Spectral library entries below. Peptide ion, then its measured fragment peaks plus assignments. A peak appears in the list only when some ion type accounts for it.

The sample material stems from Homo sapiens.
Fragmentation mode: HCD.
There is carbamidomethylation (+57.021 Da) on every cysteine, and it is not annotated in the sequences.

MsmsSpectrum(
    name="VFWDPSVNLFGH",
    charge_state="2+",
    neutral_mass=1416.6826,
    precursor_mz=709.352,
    Mz=[110.072, 120.081, 156.077, 159.092, 185.092, 200.139, 213.099, 219.149, 228.134, 247.144, 302.114, 306.160, 334.156, 360.167, 398.202, 435.728, 449.182, 473.249, 511.290, 548.252, 587.295, 658.356, 686.364, 773.389, 853.427, 870.448, 985.471, 1171.547],
    RelativeIntensity=[20, 98, 22, 73, 6, 3, 17, 100, 8, 43, 20, 6, 9, 15, 7, 26, 11, 10, 11, 8, 15, 3, 7, 12, 3, 84, 17, 13],
    assignment=["H immonium", "F immonium", "y1+", "W immonium", "int. PS", "int. NL-CO", "y2+", "a2+", "int. NL", "b2+", "int. WD", "int. FW-CO", "int. FW", "y3+", "int. PSVN", "y8++", "int. FWD", "y4+", "int. PSVNL", "b4+", "y5+", "int. PSVNLF", "y6+", "y7+", "y8-NH3+", "y8+", "y9+", "y10+"]
)
Certainty: firm

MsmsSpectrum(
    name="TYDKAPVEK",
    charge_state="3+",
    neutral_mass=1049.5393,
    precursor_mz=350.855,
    Mz=[129.103, 130.087, 136.076, 147.113, 169.134, 197.129, 236.644, 237.124, 244.130, 247.109, 251.104, 258.145, 265.119, 276.156, 279.100, 315.167, 326.172, 375.226, 393.724, 397.211, 454.274, 472.279, 475.257, 478.232, 525.306, 543.316, 579.278, 671.409, 786.441],
    RelativeIntensity=[42, 10, 32, 17, 4, 5, 3, 100, 11, 2, 3, 22, 10, 12, 3, 10, 4, 9, 8, 3, 2, 52, 3, 8, 8, 41, 3, 13, 8],
    assignment=["y1-H2O+", "y1-NH3+", "Y immonium", "y1+", "int. PV-CO", "int. PV", "y4++", "a2+", "int. DK", "b2-H2O+", "int. YD-CO", "y2-H2O+", "b2+", "y2+", "int. YD", "int. DKA", "int. PVE", "y3+", "y7++", "int. APVE", "y4-H2O+", "y4+", "y8++", "int. YDKA", "y5-H2O+", "y5+", "b5+", "y6+", "y7+"]
)
Certainty: firm

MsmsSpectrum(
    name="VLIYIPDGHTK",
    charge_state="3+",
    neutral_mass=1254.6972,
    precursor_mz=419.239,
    Mz=[110.072, 129.102, 130.086, 136.075, 147.113, 185.164, 213.159, 248.160, 318.657, 326.242, 327.663, 385.222, 407.165, 424.229, 442.239, 557.267, 636.315, 654.318, 749.394, 767.403],
    RelativeIntensity=[12, 71, 33, 90, 34, 76, 42, 8, 6, 7, 35, 8, 11, 11, 43, 11, 32, 100, 9, 11],
    assignment=["H immonium", "y1-H2O+", "y1-NH3+", "Y immonium", "y1+", "a2+", "b2+", "y2+", "y6-H2O++", "b3+", "y6++", "y3+", "int. PDGH", "y4-H2O+", "y4+", "y5+", "y6-H2O+", "y6+", "y7-H2O+", "y7+"]
)
Certainty: firm